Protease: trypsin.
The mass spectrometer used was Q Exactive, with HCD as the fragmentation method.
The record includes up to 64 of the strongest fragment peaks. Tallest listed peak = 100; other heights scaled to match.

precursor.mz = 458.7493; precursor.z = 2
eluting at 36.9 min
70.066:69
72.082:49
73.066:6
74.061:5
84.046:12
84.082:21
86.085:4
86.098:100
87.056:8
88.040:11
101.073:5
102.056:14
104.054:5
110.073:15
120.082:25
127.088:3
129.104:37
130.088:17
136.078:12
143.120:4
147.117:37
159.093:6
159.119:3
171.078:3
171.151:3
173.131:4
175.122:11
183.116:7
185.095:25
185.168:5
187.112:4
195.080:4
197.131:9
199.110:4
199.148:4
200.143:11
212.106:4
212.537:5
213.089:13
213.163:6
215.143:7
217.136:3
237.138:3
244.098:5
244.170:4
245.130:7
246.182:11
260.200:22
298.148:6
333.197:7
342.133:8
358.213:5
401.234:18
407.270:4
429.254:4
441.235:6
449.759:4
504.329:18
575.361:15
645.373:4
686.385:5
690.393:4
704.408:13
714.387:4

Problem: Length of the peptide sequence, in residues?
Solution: Length: 8 residues.

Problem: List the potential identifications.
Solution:
* DPEAPFLK [very strong, 98%]

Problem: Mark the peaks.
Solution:
70.07 imm. P
84.05 imm. E-H2O
84.08 imm. K-NH3
86.10 imm. L/I
88.04 a(1)
102.06 imm. E
120.08 imm. F
129.10 y(1)-H2O
130.09 y(1)-NH3
147.12 y(1)
185.10 a(2)
195.08 b(2)-H2O
213.09 b(2)
217.14 internal PF-CO
245.13 internal PF
260.20 y(2)
342.13 b(3)
401.23 y(7)(2+)
407.27 y(3)
429.25 internal APFL
504.33 y(4)
575.36 y(5)
704.41 y(6)

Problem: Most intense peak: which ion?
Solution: The signal at m/z 86.098 corresponds to imm. L/I, namely the immonium ion of leucine or isoleucine.

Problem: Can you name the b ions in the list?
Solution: b2 and b3.

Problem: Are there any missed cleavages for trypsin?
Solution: No site was missed.